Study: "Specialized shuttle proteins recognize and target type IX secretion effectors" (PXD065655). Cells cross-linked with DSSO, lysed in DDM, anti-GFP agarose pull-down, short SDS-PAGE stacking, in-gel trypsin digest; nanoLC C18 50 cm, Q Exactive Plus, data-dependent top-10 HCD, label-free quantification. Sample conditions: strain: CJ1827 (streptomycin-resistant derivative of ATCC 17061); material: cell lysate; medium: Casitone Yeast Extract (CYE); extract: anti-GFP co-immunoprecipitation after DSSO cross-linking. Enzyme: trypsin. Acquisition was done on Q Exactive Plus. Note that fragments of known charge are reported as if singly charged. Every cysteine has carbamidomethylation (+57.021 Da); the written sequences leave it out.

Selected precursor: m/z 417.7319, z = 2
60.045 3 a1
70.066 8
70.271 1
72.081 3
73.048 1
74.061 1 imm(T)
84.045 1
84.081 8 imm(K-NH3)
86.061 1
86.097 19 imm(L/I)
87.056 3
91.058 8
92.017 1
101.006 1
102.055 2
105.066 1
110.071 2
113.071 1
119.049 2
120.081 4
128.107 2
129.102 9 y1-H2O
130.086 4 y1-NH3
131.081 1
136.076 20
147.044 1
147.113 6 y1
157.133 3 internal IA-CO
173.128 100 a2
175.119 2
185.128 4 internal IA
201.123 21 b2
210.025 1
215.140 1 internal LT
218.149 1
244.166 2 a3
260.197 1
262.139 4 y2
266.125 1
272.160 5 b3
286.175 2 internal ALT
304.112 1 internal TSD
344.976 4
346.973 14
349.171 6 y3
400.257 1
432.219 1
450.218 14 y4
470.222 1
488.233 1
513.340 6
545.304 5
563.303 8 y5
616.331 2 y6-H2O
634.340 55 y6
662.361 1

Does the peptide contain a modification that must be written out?
No.

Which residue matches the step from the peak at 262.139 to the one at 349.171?
The gap amounts to 87.032; the matching residue is serine (S) at residue mass 87.032.

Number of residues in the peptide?
A total of 8 residues.

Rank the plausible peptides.
  SIALTSDK (confident)